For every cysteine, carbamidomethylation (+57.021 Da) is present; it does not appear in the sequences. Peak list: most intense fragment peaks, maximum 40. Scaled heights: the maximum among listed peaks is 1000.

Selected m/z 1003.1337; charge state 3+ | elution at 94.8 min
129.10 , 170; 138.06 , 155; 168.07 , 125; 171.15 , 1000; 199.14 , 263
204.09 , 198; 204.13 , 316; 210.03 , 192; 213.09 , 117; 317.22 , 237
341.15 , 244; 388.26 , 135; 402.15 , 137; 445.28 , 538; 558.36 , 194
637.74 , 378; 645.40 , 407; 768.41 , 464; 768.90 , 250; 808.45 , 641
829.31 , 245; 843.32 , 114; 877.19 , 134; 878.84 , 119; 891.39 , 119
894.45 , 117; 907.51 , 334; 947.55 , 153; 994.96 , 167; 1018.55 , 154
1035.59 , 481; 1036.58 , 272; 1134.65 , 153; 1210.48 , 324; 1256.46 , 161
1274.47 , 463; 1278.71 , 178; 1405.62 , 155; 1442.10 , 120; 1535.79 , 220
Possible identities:
- VVPDQM[+15.9949]MSHGGTTDPCGSVQVYSIGALGK (tentative)
- VVPDQMM[+15.9949]SHGGTTDPCGSVQVYSIGALGK (tentative)
These differ only in where the modification sits.
From protein: L-dopachrome isomerase (DPMN_014726, A0A9D4S3R0)
Residues: 42-70
Precursor neutral mass: 3006.379 Da
What each peak is, assuming the first:
| m/z | ion |
|---|---|
| 129.10 | y1-H2O |
| 171.15 | a2 |
| 199.14 | b2 |
| 204.13 | y2 |
| 213.09 | internal PD |
| 317.22 | y3 |
| 341.15 | internal PDQ |
| 388.26 | y4 |
| 402.15 | internal PCGS |
| 445.28 | y5 |
| 558.36 | y6 |
| 645.40 | y7 |
| 768.41 | y15²⁺ |
| 808.45 | y8 |
| 907.51 | y9 |
| 1018.55 | y10-NH3 |
| 1035.59 | y10 |
| 1134.65 | y11 |
| 1278.71 | y13 |
| 1535.79 | y15 |

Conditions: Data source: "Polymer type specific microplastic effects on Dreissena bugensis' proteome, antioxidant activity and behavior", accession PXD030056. The sample was taken from Dreissena rostriformis bugensis. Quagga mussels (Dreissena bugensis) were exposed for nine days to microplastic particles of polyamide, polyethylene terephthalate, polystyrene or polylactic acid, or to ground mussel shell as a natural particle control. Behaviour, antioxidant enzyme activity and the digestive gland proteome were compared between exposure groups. Conditions of this sample: material: digestive gland. Enzymatic digestion was performed using trypsin. MS/MS acquired on Q Exactive HF-X.